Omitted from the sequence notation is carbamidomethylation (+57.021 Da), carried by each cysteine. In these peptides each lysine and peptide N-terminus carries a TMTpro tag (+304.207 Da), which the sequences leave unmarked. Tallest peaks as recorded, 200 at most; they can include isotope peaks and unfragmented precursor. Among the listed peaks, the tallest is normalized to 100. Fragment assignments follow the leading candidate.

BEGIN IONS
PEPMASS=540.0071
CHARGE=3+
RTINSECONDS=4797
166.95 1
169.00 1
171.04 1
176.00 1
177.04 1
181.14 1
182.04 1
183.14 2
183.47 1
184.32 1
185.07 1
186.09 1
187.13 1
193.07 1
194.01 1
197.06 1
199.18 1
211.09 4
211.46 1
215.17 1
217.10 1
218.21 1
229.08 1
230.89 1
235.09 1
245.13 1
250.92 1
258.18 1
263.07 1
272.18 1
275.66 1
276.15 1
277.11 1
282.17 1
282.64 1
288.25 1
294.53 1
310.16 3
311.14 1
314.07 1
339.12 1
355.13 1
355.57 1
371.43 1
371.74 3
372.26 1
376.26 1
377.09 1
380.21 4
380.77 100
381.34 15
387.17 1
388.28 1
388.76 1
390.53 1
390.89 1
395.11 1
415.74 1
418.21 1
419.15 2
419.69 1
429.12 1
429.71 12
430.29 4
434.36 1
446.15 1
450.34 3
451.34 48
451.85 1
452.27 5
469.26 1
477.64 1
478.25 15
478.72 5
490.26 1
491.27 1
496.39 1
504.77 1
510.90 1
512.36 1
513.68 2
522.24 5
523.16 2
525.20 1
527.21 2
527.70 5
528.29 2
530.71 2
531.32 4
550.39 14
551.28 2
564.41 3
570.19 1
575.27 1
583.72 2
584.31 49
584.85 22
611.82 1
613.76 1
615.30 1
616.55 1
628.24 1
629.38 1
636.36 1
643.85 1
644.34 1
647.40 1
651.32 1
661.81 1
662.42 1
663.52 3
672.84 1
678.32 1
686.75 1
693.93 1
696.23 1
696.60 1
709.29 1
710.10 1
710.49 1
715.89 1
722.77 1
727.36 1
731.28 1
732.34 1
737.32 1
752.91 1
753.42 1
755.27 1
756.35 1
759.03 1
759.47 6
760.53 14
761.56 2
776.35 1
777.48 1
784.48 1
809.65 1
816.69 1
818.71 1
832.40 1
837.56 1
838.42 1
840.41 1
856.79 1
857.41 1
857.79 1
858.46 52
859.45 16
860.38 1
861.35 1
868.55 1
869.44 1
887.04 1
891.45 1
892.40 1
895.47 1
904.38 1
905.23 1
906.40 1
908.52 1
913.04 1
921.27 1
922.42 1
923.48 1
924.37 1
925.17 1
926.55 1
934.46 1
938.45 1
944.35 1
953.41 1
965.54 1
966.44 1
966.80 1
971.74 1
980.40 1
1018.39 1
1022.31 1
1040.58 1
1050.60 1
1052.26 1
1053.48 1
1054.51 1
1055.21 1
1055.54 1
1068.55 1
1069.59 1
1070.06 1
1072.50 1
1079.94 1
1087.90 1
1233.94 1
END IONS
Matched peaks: 380.21 b4++, 380.77 y4++, 429.71 b5++, 451.34 y1, 478.25 b6++, 550.39 y2, 551.28 y2 iso1, 584.31 b8++, 663.52 y3, 759.47 b4, 760.53 y4, 761.56 y4 iso1, 858.46 b5, 859.45 b5 iso1
Candidate: LPEDVPLVK [secure]
Modified residues: only the fixed ones
Elemental formula: C63[13C]14H130N12[15N]4O20
Calculated mass: 1616.9998 Da
Precursor mass error: -0.2 ppm
Protein: UDP-glucose 4-epimerase (KY5_7125c, A0A291QL03)
Residues: 41-49
Protein's organism: Streptomyces formicae
Stretches of unproven order: L1-D4

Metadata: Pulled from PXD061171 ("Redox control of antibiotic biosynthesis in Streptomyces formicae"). Biological source: Streptomyces formicae. Experimental condition: material: whole-cell biomass; medium: SFM agar; time: 5 days growth. Digested with trypsin. Instrument used: Orbitrap Eclipse. Fragmentation used: CID. Fragment tolerance: 0.5 m/z.